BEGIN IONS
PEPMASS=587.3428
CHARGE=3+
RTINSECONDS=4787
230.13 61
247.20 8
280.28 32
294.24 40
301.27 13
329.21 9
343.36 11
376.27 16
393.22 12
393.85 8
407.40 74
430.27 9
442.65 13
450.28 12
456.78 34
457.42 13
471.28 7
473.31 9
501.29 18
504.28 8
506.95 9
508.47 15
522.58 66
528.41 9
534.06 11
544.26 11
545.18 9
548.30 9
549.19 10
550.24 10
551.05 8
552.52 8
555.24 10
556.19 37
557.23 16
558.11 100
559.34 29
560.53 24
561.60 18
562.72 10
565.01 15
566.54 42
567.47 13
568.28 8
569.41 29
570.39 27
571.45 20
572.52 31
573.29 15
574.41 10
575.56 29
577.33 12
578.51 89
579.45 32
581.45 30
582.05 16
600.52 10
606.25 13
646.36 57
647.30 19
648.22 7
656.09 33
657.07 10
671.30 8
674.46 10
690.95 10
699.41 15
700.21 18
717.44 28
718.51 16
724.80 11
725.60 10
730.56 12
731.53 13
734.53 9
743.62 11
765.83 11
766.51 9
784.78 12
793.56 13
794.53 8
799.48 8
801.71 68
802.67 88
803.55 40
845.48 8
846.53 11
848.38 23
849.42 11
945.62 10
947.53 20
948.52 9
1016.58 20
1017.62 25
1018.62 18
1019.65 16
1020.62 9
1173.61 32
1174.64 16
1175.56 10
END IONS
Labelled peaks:
mz,ion
294.24,b1²⁺
407.40,b3²⁺
450.28,y4
456.78,b4²⁺
522.58,b5²⁺
549.19,y5
558.11,b6²⁺
646.36,y6
647.30,y6 isotope
656.09,b8²⁺
699.41,b9²⁺ or y7-H2O
717.44,y7
718.51,y7 isotope
793.56,b11²⁺
848.38,y8
849.42,y8 isotope
947.53,y9
948.52,y9 isotope
1173.61,y11
1174.64,y11 isotope
Likeliest peptide: [TMT6plex]-K[TMT6plex]PEVMAPVSSTR
Probability correct: 99%
PTMs: a TMT 6/10/11-plex tag on the N-terminus and a TMT 6/10/11-plex tag on K1 | Chemical formula: C71[13C]8H136N18[15N]2O22S | Precursor mass error: -0.1 ppm | Intensity explained: 31% | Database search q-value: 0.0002 | From protein: Histone acetyltransferase KAT6A (KAT6A, Q92794) | Organism: Homo sapiens

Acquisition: Sample origin: Homo sapiens. Reduction with DTT, chloroacetamide alkylation, trypsin digestion, C18 desalting, TMT10plex labeling, pooled, high-pH reversed-phase fractionation into 8 fractions; nano-LC C18 50 cm, Orbitrap Fusion, multinotch SPS-MS3 quantitation. The peptides come from proteins digested with trypsin. Instrument used: Orbitrap Fusion. Fragmentation used: CID. Fragment m/z values are accurate only to about 0.5.